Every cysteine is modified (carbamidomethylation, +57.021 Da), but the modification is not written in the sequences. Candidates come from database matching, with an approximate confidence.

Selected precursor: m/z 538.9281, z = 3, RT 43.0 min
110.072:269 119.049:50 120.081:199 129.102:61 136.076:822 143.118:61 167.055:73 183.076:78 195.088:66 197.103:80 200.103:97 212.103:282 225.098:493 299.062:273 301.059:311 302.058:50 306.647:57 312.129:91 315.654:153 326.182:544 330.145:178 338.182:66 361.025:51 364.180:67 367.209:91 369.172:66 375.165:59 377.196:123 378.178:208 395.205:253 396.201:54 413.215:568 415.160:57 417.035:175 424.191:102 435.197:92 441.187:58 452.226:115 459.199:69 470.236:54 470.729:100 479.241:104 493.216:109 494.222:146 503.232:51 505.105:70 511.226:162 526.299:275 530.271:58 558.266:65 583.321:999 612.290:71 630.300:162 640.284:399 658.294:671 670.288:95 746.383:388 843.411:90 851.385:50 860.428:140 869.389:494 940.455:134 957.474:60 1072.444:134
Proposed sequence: AQSHSFPNYGLSHGL
Confidence: 0.99
Modifications: none | Precursor error: +2.4 ppm | Backbone bonds with an ion: 10 of 14 | Protein match: Haloacid dehalogenase-like hydrolase domain-containing protein 3 (HDHD3, Q9BSH5) | Organism: Homo sapiens | Precursor neutral mass: 1613.762 Da | Residues whose order the peaks leave open: A1-Q2, S3-H4, H13-L15
What each peak is: 326.182 y(3), 413.215 y(4), 526.299 y(5), 583.321 y(6), 746.383 y(7), 860.428 y(8), 957.474 y(9), 479.241 y(9)^2, 200.103 b(2), 424.191 b(4), 511.226 b(5), 658.294 b(6), 378.178 b(7)^2, 869.389 b(8), 435.197 b(8)^2, 395.205 y(4)-H2O, 940.455 y(9)-NH3, 470.236 y(9)-H2O^2, 470.729 y(9)-NH3^2, 183.076 b(2)-NH3, 493.216 b(5)-H2O, 640.284 b(6)-H2O, 369.172 b(7)-H2O^2, 851.385 b(8)-H2O, 1072.444 b(10)-NH3, 396.201 a(4), 630.300 a(6), 195.088 internal HG, 197.103 internal SH-CO, 212.103 internal PN, 225.098 internal SH, 312.129 internal SHS, 338.182 internal LSH, 375.165 internal PNY, 459.199 internal SHSF, 110.072 immonium H, 120.081 immonium F, 136.076 immonium Y

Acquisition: The biological material was derived from Homo sapiens. Dissociation method: HCD.